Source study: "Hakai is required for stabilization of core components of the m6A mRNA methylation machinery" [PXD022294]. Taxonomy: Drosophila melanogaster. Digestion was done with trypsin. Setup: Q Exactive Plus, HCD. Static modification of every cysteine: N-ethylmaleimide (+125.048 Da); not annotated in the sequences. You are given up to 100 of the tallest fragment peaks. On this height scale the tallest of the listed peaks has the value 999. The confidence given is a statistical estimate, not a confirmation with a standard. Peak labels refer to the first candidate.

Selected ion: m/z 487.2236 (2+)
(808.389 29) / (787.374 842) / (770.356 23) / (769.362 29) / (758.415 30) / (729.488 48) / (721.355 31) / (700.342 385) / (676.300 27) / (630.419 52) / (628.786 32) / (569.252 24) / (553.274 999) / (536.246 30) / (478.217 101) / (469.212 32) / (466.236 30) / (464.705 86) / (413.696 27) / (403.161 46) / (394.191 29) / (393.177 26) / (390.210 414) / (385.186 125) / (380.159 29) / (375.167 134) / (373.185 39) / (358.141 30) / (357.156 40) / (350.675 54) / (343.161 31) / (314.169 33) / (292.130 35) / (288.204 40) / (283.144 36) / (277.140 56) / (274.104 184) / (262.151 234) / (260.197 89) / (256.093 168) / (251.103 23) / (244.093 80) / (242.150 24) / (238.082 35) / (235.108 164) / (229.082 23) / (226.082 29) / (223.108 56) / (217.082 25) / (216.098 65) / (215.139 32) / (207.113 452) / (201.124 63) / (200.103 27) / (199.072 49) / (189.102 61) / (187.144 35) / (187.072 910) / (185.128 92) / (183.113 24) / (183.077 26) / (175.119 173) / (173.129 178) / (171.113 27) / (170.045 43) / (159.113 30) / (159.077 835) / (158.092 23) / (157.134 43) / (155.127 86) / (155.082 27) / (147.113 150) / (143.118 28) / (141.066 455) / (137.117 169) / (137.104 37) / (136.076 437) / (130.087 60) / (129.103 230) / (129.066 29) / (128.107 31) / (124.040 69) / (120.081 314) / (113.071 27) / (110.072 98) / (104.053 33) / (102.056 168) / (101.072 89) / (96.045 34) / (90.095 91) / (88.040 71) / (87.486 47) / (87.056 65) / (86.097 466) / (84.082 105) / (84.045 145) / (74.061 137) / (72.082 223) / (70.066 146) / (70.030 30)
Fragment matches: 84.045 imm E-H2O; 101.072 imm Q; 102.056 imm E; 120.081 imm F; 136.076 imm Y; 158.092 y1-NH3; 159.077 a2; 175.119 y1; 187.072 b2; 199.072 ES-H2O internal; 207.113 SF-CO internal; 216.098 QS internal; 217.082 ES internal; 235.108 SF internal; 256.093 b3-H2O; 262.151 y2; 274.104 b3; 277.140 y4++; 292.130 YQ internal; 350.675 y5++; 373.185 y3-NH3; 385.186 y6-H2O++; 390.210 y3; 394.191 y6++; 403.161 b4-H2O; 478.217 prec-H2O++; 536.246 y4-NH3; 553.274 y4; 700.342 y5; 769.362 y6-H2O; 787.374 y6
Matches: {"GESFYQSR": "confident"}
Mods: none | Elemental formula: C42H60N12O15 | Calculated mass: 972.4301 Da | Intensity explained: 61% | Bonds covered: 6 of 7 | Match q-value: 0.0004 | Protein: Probable arginine--tRNA ligase, cytoplasmic (ArgRS, Q9VXN4) | Protein positions: 338-345 | Species: Drosophila melanogaster | Neutral mass: 972.433 Da | Order not fixed by the main ion series: G1-E2